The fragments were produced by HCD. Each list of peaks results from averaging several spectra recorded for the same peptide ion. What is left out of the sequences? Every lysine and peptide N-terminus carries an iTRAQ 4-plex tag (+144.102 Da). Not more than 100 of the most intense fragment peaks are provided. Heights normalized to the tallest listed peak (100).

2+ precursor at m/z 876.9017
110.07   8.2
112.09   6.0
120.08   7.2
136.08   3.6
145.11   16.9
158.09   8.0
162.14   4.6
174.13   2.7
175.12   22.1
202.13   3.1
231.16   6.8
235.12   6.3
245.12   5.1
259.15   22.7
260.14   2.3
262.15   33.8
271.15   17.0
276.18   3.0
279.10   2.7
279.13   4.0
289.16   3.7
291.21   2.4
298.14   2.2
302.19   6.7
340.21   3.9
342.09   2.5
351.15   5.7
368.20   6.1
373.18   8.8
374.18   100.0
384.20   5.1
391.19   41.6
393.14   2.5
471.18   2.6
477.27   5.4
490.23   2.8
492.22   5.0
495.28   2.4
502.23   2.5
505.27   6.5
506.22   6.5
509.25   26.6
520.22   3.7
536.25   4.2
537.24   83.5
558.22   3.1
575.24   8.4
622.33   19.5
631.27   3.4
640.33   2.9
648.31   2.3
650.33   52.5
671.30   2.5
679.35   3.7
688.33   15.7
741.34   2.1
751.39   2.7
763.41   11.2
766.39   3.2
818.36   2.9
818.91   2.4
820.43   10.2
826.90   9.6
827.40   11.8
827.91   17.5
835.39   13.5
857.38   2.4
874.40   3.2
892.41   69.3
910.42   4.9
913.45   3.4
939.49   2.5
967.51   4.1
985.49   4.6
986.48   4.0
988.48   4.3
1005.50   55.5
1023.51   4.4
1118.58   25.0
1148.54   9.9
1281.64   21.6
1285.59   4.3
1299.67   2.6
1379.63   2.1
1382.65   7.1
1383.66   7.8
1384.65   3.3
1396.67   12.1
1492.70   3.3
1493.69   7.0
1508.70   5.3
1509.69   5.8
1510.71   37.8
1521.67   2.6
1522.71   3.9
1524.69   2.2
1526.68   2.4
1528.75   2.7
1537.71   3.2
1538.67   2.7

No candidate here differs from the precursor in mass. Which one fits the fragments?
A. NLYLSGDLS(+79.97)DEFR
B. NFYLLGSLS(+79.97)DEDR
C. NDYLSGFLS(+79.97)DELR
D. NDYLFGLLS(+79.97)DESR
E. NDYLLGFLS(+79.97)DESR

Candidate E, NDYLLGFLS(+79.97)DESR. Matches among the b and y ions: 2 for A, 3 for B, 6 for C, 10 for D and 12 for E.

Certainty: 99%
Peaks accounted for:
112.09: Imm-R-NH3
120.08: Imm-F
136.08: Imm-Y
145.11: whole tag
158.09: y1-NH3
175.12: y1
231.16: a1
245.12: y2-NH3
259.15: b1
262.15: y2
279.10: int. DY
373.18: y3-H2O
374.18: b2
391.19: y3
505.27: int. DYLL
506.22: y4
509.25: a3
520.22: b3-NH3
537.24: b3
575.24: y5-H3PO4
622.33: a4
650.33: b4
688.33: y6-H3PO4
763.41: b5
820.43: b6
827.91: precursor-H3PO4^2
835.39: y7-H3PO4
892.41: y8-H3PO4
967.51: b7
1005.50: y9-H3PO4
1118.58: y10-H3PO4
1281.64: y11-H3PO4
1379.63: y11
1396.67: y12-H3PO4